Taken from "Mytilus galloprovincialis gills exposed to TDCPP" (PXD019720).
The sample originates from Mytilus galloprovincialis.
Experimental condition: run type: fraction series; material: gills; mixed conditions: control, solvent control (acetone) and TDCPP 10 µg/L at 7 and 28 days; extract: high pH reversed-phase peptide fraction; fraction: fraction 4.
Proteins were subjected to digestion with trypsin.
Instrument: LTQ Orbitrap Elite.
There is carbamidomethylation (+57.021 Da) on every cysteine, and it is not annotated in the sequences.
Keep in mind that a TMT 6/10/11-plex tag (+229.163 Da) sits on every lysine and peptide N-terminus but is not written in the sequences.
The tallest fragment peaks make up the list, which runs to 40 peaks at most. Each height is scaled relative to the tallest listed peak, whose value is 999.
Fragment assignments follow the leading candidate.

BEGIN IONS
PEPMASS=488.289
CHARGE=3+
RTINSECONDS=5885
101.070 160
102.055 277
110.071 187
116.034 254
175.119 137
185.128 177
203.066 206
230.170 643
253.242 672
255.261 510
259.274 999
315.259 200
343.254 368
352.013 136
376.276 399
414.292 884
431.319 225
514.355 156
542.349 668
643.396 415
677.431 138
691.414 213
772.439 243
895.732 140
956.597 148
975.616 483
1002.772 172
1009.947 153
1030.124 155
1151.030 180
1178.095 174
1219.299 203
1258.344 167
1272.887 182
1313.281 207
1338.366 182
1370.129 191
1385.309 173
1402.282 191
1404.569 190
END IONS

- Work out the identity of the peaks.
  376.276,y1 +K
691.414,y4 +DSL
343.254,b1 +L
414.292,b2 +A
542.349,b3 +Q
643.396,b4 +T
772.439,b5 +E
315.259,a1
514.355,a3
101.070,immonium Q
102.055,immonium E
230.170,cleaved tag

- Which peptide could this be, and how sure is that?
  LAQTEDSLK
ID confidence: very high
Other possibilities: none in contention

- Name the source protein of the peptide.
  Tektin (MGAL_10B025588, A0A8B6GPN2), residues 355 to 363.

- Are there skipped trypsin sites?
  No missed cleavages.

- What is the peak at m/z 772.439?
  The identity of the m/z 772.439 peak is b5: the first 5 residues (LAQTE), charge 1+.